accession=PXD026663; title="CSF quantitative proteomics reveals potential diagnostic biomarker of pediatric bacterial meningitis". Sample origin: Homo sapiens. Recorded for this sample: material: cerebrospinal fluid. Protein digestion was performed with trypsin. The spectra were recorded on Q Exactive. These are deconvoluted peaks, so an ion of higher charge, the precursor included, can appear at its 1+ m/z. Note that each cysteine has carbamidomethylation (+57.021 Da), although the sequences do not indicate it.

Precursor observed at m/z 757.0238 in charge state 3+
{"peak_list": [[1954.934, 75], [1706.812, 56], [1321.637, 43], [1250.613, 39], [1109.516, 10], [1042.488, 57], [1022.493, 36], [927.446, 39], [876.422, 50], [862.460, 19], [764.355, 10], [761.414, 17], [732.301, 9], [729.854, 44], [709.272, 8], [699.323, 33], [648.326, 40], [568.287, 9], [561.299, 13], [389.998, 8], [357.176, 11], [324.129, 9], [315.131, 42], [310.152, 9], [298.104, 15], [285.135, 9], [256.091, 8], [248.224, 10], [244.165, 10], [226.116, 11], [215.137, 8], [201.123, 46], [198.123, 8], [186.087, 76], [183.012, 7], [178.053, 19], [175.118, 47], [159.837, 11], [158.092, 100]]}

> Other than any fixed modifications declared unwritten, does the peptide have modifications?
The answer is no.

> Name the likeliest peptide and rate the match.
NAETFTFHADICTLSEKER
Reliability: 0.99

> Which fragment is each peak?
158.092 [a2], 186.087 [b2], 1954.934 [y16], 1042.488 [y17(2+)], 1706.812 [y14], 175.118 [y1], 201.123 [internal LS], 729.854 [y12(2+)], 1321.637 [y11], 315.131 [b3], 648.326 [y5], 1250.613 [y10], 927.446 [y15(2+)], 1022.493 [y8], 862.460 [y7], 761.414 [y6], 298.104 [b3-17], 561.299 [y4], 285.135 [internal FH], 568.287 [y9(2+)], 324.129 [internal HAD], 215.137 [internal TL]

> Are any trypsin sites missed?
Missed cleavages: 1; C-terminal to K17.

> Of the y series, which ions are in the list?
y1, y4, y5, y6, y7, y8, y9, y10, y11, y12, y14, y15, y16 and y17.

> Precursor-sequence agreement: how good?
Calculated m/z: 757.0233; error: +0.6 ppm.